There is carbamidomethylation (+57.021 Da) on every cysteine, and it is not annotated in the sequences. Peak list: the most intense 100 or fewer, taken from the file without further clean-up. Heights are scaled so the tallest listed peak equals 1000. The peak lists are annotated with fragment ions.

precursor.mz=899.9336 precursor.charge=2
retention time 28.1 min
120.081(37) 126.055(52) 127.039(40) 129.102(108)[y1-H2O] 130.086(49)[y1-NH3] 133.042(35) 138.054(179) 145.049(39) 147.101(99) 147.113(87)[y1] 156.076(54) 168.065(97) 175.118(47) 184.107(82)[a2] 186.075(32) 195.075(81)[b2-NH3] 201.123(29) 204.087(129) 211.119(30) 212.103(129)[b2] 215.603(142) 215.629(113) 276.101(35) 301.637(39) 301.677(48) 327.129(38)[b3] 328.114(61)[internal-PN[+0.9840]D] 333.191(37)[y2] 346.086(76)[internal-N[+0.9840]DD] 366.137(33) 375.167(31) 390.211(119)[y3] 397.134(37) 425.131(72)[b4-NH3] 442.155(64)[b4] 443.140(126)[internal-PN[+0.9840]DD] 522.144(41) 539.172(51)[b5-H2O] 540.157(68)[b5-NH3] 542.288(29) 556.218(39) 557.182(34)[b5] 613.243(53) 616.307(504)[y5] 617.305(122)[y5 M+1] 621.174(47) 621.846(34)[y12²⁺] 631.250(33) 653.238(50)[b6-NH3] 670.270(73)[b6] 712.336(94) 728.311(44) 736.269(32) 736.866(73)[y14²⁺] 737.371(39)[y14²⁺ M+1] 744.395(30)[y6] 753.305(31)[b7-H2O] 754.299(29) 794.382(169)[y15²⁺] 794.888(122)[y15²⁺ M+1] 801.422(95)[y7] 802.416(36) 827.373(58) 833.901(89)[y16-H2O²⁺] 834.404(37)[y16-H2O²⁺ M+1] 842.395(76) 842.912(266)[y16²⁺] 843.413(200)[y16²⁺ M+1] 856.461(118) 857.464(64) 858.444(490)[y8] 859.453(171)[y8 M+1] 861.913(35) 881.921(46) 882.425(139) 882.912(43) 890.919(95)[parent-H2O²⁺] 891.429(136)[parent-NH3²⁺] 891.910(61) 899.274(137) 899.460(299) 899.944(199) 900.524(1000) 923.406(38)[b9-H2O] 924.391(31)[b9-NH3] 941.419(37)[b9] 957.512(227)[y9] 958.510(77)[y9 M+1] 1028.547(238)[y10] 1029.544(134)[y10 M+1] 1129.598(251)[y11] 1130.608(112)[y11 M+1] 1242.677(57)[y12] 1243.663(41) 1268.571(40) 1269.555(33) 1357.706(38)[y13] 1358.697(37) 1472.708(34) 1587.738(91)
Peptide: NPN[+0.9840]DDLTAVGGKPEGWK [99%]
Mods: deamidation on N3; Formula: C78H119N21O28; Error: -0.4 ppm; Matched intensity: 55%; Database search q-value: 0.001; Stretches of unproven order: P13-E14

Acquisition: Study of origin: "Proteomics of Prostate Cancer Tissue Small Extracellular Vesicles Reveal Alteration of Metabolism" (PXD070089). The sample analysed here came from Mus musculus. Proteins were cut into peptides with trypsin. Fragmentation: HCD; instrument: Q Exactive HF.